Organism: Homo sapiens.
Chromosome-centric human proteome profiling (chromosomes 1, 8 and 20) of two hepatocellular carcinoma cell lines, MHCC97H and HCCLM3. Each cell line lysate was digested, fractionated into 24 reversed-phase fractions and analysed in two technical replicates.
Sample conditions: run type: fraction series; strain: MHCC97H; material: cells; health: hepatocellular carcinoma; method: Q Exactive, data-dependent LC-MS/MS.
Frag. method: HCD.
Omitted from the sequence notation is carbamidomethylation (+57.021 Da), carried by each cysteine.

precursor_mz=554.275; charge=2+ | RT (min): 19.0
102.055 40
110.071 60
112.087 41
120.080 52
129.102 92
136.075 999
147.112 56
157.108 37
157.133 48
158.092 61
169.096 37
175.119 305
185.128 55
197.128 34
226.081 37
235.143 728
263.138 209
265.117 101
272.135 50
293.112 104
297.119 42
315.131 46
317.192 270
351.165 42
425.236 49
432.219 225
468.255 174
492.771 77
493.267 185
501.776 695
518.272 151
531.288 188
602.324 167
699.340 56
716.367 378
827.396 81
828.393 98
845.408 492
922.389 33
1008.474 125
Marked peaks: immonium Y = 136.08 | a(2) = 235.14 | y(8) = 845.41 | y(7) = 716.37 | y(1) = 175.12 | y(3) = 317.19 | y(4) = 432.22 | b(2) = 263.14 | y(5) = 531.29 | y(6) = 602.32 | y(9) = 1008.47 | int. YE = 293.11 | int. YE-CO = 265.12 | y(8)-H2O = 827.40 | y(1)-NH3 = 158.09 | y(7)-NH3 = 699.34 | int. ENA = 315.13 | int. ENA-H2O = 297.12 | immonium R-NH3 = 112.09 | immonium E = 102.06 | y(1)-H2O = 157.11
Ranking:
* VYENAVDAAR (prob. 99%)
Modified residues: none
Elemental formula: C47H74N14O17
Protein match: WASH complex subunit 4 (WASHC4, Q2M389)
Measured neutral mass: 1106.535 Da
Residues whose order the peaks leave open: none